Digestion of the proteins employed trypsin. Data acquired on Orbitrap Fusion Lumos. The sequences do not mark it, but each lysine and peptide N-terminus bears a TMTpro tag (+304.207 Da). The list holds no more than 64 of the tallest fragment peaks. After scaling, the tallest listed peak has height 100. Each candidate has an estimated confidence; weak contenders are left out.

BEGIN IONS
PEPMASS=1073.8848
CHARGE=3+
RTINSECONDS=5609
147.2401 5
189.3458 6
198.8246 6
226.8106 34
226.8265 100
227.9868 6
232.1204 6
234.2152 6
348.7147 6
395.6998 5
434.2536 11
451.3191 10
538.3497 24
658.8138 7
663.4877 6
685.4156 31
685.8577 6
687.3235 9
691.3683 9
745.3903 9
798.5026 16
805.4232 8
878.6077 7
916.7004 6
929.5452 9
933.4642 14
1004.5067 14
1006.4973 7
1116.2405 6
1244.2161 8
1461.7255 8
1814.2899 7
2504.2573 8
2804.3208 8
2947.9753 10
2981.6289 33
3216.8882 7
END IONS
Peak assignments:
* 434.25 = b1
* 451.32 = y1
* 538.35 = y2
* 685.42 = y3
* 691.37 = b3
* 798.50 = y4
* 805.42 = b4
* 929.55 = y5
* 933.46 = b5
* 1004.51 = b6
* 1461.73 = b11
Rank 1: EAWNQANQSGAMGDLTALQMIFSK
Reliability: high
Modified residues: only the fixed ones
Elemental formula: C128[13C]14H225N33[15N]4O43S2
Precursor mass error: -0.7 ppm
Intensity explained: 32%
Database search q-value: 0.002
Measured neutral mass: 3218.633 Da